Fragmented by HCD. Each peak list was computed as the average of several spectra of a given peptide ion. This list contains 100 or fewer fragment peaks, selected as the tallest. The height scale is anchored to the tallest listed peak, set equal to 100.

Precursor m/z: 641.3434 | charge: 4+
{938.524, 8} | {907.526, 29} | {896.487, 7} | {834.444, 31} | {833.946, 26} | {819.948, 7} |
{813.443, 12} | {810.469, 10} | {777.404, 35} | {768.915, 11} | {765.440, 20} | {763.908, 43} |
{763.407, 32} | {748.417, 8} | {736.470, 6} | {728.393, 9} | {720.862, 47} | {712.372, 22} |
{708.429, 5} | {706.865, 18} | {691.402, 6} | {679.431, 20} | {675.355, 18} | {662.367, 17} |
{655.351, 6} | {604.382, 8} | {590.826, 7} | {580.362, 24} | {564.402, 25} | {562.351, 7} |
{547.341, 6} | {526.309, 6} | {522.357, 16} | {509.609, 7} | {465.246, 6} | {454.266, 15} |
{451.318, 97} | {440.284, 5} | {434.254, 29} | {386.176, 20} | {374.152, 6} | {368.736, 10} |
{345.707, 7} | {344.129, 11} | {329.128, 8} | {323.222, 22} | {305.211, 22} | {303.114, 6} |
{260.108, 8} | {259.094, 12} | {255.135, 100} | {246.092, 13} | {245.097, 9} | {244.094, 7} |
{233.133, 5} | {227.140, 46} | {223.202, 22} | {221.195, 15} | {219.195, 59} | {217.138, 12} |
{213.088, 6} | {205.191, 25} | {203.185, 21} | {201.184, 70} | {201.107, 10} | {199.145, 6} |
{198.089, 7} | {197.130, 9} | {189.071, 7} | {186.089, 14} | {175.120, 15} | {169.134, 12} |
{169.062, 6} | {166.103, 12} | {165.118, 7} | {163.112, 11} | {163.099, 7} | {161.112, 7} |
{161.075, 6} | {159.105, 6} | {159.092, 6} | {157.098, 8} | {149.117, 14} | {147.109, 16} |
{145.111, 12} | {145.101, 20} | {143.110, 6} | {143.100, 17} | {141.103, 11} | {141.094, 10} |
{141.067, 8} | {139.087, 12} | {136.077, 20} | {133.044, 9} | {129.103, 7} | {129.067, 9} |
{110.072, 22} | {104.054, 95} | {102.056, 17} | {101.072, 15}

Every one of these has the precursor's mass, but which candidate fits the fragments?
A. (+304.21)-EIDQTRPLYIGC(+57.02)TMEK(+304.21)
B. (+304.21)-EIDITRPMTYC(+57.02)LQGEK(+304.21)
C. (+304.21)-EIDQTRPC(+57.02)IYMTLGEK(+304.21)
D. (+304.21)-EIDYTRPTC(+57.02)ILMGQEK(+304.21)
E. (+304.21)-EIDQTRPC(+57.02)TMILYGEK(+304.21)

Option D: (+304.21)-EIDYTRPTC(+57.02)ILMGQEK(+304.21). The counts of b and y ions that match are 5 for A, 6 for B, 5 for C, 11 for D and 5 for E.

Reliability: 99%
Fragment ions: {"y1": 451.318, "immonium M": 104.054, "b9 2+": 720.862, "b10 2+": 777.404, "b11 2+ iso1": 834.444, "b1": 434.254, "b11 2+": 833.946, "y2": 580.362, "intact tag": 305.211, "y4": 765.440, "immonium Y": 136.077, "immonium E": 102.056, "b3": 662.367, "immonium Q": 101.072, "immonium C(cam)": 133.044, "y4-NH3": 748.417, "y2-H2O": 562.351, "y3-H2O 2+": 345.707, "y5": 896.487, "b2": 547.341, "y3-NH3": 691.402, "y3": 708.429}